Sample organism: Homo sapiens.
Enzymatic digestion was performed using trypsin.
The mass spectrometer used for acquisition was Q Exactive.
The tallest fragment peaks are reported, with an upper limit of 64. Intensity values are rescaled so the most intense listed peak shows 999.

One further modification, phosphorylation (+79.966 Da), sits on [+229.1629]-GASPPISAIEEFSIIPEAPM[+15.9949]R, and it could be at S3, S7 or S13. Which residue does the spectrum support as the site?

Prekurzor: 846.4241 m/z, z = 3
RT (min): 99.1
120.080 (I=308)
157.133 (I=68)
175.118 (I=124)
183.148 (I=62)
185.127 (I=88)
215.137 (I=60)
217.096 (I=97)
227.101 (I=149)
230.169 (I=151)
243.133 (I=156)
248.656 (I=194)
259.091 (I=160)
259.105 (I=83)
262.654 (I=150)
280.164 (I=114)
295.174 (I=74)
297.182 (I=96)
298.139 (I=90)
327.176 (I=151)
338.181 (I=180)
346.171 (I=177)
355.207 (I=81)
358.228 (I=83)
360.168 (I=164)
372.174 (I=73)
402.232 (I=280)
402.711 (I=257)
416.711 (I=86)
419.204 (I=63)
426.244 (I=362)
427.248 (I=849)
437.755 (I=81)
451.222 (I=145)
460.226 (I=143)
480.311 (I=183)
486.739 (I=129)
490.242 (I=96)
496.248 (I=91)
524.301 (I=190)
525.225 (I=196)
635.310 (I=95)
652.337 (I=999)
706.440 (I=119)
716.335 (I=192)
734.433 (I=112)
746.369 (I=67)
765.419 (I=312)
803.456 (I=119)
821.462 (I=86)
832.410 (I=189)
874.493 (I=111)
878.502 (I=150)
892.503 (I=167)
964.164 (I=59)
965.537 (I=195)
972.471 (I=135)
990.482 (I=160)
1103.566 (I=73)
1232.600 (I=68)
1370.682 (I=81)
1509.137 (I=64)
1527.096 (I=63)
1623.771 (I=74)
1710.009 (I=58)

Assigned site S3: [+229.1629]-GAS[+79.9663]PPISAIEEFSIIPEAPM[+15.9949]R. There is a fit between b3 at 525.225 and b6 at 832.410 and S3, and none between b3 at 525.225 and b6 at 832.410 and S7. Agreement with b3 at 525.225, b6 at 832.410 and b8 at 990.482 is found for S3 but not for S13.

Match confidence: 99%
Ion assignments:
120.080 → Imm-F
175.118 → y1
230.169 → whole tag
298.139 → internal PEA
355.207 → y3-CH4SO
358.228 → b2
372.174 → internal IEE
419.204 → y3
426.244 → y4-CH4SO
427.248 → b3-H3PO4
490.242 → y4
524.301 → b4-H3PO4
525.225 → b3
652.337 → y6-CH4SO
716.335 → y6
734.433 → b6-H3PO4
765.419 → y7-CH4SO
821.462 → b7-H3PO4
832.410 → b6
878.502 → y8-CH4SO
892.503 → b8-H3PO4
965.537 → y9-CH4SO
972.471 → b8-H2O
990.482 → b8
1103.566 → b9
1232.600 → b10
1370.682 → y12-CH4SO